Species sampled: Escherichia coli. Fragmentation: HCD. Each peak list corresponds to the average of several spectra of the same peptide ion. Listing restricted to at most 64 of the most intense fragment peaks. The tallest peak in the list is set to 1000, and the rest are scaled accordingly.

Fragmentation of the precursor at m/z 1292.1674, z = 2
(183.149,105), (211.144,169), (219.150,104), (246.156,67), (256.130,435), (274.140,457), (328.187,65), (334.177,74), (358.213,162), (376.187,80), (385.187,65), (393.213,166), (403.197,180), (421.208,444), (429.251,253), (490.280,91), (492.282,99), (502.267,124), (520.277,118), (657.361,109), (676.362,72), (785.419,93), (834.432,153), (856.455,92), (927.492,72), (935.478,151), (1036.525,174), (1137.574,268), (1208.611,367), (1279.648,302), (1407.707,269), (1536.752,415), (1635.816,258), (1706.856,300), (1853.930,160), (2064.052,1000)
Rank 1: SSVFVPLFAVEQAATTTGTWMLAR (prob. 0.99)
Calculated mass: 2582.3203 Da | Share of listed intensity explained: 92% | Cleavages seen: 17 of 23 | Protein match: Lipid A biosynthesis lauroyltransferase (lpxL, P0ACV0) | Residues: 207-230 | Stretches of unproven order: S1-V3, P6-L7, G18-T19, M21-L22, A23-R24
Explained peaks: 183.149 -> internal-PL-28 | 211.144 -> internal-PL | 246.156 -> y2 | 256.130 -> b3-18 | 274.140 -> b3 | 334.177 -> internal-SVF | 358.213 -> internal-PLF | 393.213 -> a4 | 403.197 -> b4-18 | 421.208 -> b4 | 429.251 -> internal-PLFA | 490.280 -> y4 | 492.282 -> a5 | 502.267 -> b5-18 | 520.277 -> b5 | 657.361 -> internal-PLFAVE | 676.362 -> y5 | 834.432 -> y7 | 935.478 -> y8 | 1036.525 -> y9 | 1137.574 -> y10 | 1208.611 -> y11 | 1279.648 -> y12 | 1407.707 -> y13 | 1536.752 -> y14 | 1635.816 -> y15 | 1706.856 -> y16 | 1853.930 -> y17 | 2064.052 -> y19